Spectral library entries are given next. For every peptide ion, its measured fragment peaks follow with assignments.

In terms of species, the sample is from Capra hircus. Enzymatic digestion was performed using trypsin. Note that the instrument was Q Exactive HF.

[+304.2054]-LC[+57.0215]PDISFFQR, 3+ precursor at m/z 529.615
133.043 ... 100 [imm. C(cam)],
418.293 ... 96 [b1],
213.088 ... 60 [int(PD)],
684.350 ... 58 [y5],
153.108 ... 42,
227.417 ... 34,
797.428 ... 31 [y6],
175.120 ... 29 [y1],
147.109 ... 27,
305.208 ... 26,
597.315 ... 23 [y4],
487.314 ... 21,
207.113 ... 19 [int(SF-CO)],
578.324 ... 19 [b2],
790.403 ... 18 [b4],
1009.507 ... 17 [y8],
450.245 ... 17 [y3],
145.100 ... 16,
390.298 ... 15 [a1],
141.093 ... 14,
373.120 ... 14,
304.225 ... 13,
286.150 ... 13 [y2-NH3],
550.328 ... 12 [a2],
235.109 ... 11 [int(SF)],
165.102 ... 11,
201.183 ... 11,
276.133 ... 11 [int(FQ)],
912.459 ... 11 [y7],
433.214 ... 11 [y3-NH3],
203.184 ... 10,
143.106 ... 9,
303.181 ... 9 [y2],
171.435 ... 9,
185.093 ... 9 [int(PD-CO)],
139.087 ... 9,
149.117 ... 9,
171.380 ... 8,
269.127 ... 7,
136.075 ... 7,
1010.498 ... 7,
341.455 ... 7,
101.071 ... 7 [imm. Q],
100.784 ... 6,
382.173 ... 6 [int(SFF)],
165.550 ... 6,
283.406 ... 6,
496.722 ... 6
Assignment confidence: confident